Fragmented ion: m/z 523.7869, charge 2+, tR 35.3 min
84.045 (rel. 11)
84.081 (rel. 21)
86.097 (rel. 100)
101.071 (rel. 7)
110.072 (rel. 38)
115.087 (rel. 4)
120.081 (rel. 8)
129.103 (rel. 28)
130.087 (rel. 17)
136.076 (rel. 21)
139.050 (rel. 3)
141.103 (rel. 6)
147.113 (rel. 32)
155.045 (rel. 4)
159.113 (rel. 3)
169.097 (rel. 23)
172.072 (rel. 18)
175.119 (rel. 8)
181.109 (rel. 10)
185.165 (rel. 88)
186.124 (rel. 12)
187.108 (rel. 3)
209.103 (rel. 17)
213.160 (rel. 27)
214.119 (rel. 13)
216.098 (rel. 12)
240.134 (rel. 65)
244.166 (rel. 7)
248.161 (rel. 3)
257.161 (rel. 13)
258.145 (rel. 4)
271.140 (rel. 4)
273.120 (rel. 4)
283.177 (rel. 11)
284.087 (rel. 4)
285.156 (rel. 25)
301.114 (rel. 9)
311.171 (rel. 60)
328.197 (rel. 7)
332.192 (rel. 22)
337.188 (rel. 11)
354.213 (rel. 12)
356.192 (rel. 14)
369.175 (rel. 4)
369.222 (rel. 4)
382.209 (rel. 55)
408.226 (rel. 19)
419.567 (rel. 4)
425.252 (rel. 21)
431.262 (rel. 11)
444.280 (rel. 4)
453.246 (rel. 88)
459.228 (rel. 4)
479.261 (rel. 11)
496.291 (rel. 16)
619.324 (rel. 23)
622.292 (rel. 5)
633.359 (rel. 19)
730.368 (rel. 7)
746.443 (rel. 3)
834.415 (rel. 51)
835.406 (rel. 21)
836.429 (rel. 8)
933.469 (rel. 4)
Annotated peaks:
y1 +K	147.113
y3 +GQ	332.192
y4 +V	431.262
y6 +GM	619.324
y8 +SQ	834.415
b2 +LV	213.160
y1-H2O	129.103
y1-NH3	130.087
y2-H2O	257.161
y2-NH3	258.145
a2	185.165
int. SQG	273.120
int. VGQ	285.156
immonium Q-NH3	84.045
immonium K-NH3	84.081
immonium L/I	86.097
immonium Q	101.071
Sequence: LVSQGMVGQK, 0.99
Molecular formula: C44H79N13O14S
Calculated monoisotopic mass: 1045.5590 Da
Precursor error: +0.2 ppm
Intensity explained: 41%
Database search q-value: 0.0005
Organism: Drosophila melanogaster
Residues the ladder does not order: L1-V2, S3-Q4, G5-M6, G8-Q9

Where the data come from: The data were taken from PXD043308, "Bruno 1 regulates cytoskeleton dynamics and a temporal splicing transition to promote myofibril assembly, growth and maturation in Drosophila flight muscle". Organism of origin: Drosophila melanogaster. Experimental condition: material: flight muscle. Enzymatic digestion was performed using trypsin. The peptide ions were fragmented by HCD; the mass spectrometer was Q Exactive HF.